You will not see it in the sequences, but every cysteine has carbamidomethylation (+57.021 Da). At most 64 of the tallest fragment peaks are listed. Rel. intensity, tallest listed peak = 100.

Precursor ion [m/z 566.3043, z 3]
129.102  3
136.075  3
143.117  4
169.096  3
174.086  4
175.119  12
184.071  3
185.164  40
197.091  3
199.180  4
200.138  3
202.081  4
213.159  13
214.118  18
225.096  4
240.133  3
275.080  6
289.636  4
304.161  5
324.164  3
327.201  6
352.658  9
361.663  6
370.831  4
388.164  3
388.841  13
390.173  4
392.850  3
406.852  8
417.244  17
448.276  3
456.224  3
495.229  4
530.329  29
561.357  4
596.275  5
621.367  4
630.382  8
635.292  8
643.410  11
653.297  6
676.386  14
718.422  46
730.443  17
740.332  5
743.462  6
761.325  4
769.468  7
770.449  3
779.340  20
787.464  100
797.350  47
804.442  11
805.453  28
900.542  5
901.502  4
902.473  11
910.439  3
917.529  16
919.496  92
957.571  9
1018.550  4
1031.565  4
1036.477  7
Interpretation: HSVGGGTGSGLGSLLLER
How sure: secure, 99%
Modified residues: none
Monoisotopic mass: 1695.8904 Da
Precursor error: +0.4 ppm
Share of listed intensity explained: 47%
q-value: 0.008
Order taken from the database: H1-S2
Explained peaks: y1 175.119 | int. GSG-H2O 184.071 | int. GSG 202.081 | int. VGG 214.118 | b2 225.096 | b7-H2O²⁺ 289.636 | y2 304.161 | b3 324.164 | b9-H2O²⁺ 361.663 | b10-H2O²⁺ 390.173 | y3 417.244 | b6 495.229 | y4 530.329 | b7 596.275 | b8-H2O 635.292 | y5 643.410 | b8 653.297 | y6 730.443 | b9 740.332 | y7-NH3 770.449 | b10-H2O 779.340 | y7 787.464 | b10 797.350 | y8 900.542 | b11 910.439 | y9 957.571 | b13-H2O 1036.477

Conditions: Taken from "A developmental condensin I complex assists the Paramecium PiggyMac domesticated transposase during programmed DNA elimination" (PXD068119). Species: Paramecium tetraurelia. Peptides were produced with trypsin as the protease. Acquisition was done on timsTOF Pro 2.